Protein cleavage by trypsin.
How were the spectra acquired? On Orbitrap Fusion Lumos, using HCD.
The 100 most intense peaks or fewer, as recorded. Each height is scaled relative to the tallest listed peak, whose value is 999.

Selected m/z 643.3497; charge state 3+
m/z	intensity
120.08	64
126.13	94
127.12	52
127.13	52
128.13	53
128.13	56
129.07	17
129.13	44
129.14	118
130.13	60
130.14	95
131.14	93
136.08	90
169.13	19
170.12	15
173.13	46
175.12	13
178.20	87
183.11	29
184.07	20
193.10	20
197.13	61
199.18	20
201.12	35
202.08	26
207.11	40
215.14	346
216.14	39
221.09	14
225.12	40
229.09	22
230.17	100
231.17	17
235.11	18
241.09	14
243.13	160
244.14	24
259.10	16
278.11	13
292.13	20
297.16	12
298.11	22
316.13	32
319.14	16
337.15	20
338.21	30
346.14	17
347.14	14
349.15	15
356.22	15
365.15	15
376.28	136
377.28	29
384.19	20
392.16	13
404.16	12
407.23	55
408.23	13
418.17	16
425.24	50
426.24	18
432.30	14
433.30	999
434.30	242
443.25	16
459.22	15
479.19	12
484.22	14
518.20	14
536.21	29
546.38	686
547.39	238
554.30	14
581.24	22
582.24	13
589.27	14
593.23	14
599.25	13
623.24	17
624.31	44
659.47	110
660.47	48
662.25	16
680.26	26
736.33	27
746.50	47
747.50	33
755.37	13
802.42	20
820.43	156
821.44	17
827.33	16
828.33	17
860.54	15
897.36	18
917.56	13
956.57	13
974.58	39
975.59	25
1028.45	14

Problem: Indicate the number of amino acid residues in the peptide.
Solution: 17 residues.

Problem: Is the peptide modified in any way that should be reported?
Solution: Yes. On the peptide: a TMT 6/10/11-plex tag on K17.

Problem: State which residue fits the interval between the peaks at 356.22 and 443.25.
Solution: The peaks are 87.03 apart, matching serine (S) with residue mass 87.03.

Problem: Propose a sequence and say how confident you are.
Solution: EIISFGSGYGGNSLLGK(+229.16)
How sure: 0.99
Not ruled out: none close

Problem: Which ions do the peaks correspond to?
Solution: y(1) +K(+229.16) at 376.28, y(2) +G at 433.30, y(3) +L at 546.38, y(4) +L at 659.47, y(5) +S at 746.50, y(6) +N at 860.54, y(7) +G at 917.56, y(8) +G at 974.58, b(2) +EI at 243.13, b(3) +I at 356.22, b(4) +S at 443.25, y(8)-H2O at 956.57, b(2)-H2O at 225.12, b(3)-H2O at 338.21, b(4)-H2O at 425.24, a(2) at 215.14, int. IS-CO at 173.13, int. IS-H2O at 183.11, int. NS-H2O at 184.07, int. GY-CO at 193.10, int. IS at 201.12, int. NS at 202.08, int. SF-CO at 207.11, int. GY at 221.09, int. GGN at 229.09, int. SF at 235.11, int. GNS-H2O at 241.09, int. GNS at 259.10, int. GYG at 278.11, int. SFG at 292.13, int. GGNS at 316.13, int. FGSG at 349.15, int. GSGY at 365.15, int. YGGN at 392.16, imm. F at 120.08, imm. Y at 136.08, whole tag at 230.17, reporter at 126.13, reporter at 127.12, reporter at 127.13, reporter at 128.13, reporter at 128.13, reporter at 129.13, reporter at 129.14, reporter at 130.13, reporter at 130.14, reporter at 131.14, a(2) 13C at 216.14, whole tag 13C at 231.17, b(2) 13C at 244.14, y(1) 13C at 377.28, b(4)-H2O 13C at 426.24, y(2) 13C at 434.30, y(3) 13C at 547.39, y(4) 13C at 660.47, y(5) 13C at 747.50, y(8) 13C at 975.59

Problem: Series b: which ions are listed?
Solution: b2, b3 and b4.

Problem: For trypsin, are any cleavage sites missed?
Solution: It has none.

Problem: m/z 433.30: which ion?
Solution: Assignment for m/z 433.30: y(2), i.e. the last 2 residues (GK), charge 1+.

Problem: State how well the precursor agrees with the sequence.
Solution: Calculation gives m/z 643.3491, hence an error of +1.0 ppm.